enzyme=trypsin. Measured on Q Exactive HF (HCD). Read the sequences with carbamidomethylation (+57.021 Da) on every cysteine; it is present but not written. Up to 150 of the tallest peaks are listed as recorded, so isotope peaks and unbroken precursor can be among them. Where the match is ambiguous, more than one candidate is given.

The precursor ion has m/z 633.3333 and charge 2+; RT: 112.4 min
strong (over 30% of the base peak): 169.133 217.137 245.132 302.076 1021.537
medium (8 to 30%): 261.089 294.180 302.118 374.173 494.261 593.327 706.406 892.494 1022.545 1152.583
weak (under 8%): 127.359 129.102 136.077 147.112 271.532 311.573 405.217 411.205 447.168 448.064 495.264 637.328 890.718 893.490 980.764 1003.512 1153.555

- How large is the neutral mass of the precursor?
  1264.652 Da. Working: subtract the proton mass 1.00728 from the m/z, then multiply by 2.

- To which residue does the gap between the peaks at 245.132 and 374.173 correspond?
  The spacing comes out at 129.041. That corresponds to glutamate (E), residue mass 129.043.

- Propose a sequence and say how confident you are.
  1) IMEWLVAEFK, probability 99%

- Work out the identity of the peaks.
  147.11 is y1 +K | 294.18 is y2 +F | 494.26 is y4 +AE | 593.33 is y5 +V | 706.41 is y6 +L | 892.49 is y7 +W | 1021.54 is y8 +E | 1152.58 is y9 +M | 245.13 is b2 +IM | 374.17 is b3 +E | 129.10 is y1-H2O | 405.22 is y3-H2O | 1003.51 is y8-H2O | 217.14 is a2 | 261.09 is internal ME | 447.17 is internal MEW | 495.26 is y4 isotope | 893.49 is y7 isotope | 1022.55 is y8 isotope

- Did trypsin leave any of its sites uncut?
  Zero.